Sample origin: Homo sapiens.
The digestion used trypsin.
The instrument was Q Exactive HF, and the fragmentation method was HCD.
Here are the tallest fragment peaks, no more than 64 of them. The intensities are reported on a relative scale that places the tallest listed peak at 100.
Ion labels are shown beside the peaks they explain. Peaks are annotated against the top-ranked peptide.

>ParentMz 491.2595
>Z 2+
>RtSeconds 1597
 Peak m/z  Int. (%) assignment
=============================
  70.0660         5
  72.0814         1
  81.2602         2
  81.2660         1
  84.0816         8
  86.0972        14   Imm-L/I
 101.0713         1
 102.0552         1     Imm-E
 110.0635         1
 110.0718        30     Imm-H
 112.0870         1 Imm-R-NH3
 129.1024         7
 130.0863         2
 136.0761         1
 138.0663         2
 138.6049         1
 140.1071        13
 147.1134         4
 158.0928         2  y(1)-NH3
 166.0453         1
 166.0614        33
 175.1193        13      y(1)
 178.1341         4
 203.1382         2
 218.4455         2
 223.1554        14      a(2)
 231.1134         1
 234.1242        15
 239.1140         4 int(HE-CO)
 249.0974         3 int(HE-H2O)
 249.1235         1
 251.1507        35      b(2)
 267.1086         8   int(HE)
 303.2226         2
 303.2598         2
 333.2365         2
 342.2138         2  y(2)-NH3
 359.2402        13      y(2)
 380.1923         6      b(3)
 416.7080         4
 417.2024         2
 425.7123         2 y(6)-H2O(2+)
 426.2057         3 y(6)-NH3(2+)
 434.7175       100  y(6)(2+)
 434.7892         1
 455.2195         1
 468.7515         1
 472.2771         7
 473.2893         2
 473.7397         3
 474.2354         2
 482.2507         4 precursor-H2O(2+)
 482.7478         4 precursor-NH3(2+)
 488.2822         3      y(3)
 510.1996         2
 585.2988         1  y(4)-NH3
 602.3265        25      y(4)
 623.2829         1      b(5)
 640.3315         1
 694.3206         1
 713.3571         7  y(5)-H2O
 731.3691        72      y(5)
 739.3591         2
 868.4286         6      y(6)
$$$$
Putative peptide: IHENEK(prop)R
Confidence: very likely
Also possible: none found
Mass error: +0.5 ppm
Intensity explained: 72%
Source protein: SPARC (SPARC, P09486)
Protein's organism: Homo sapiens
Observed mass: 980.504 Da
Stretches of unproven order: none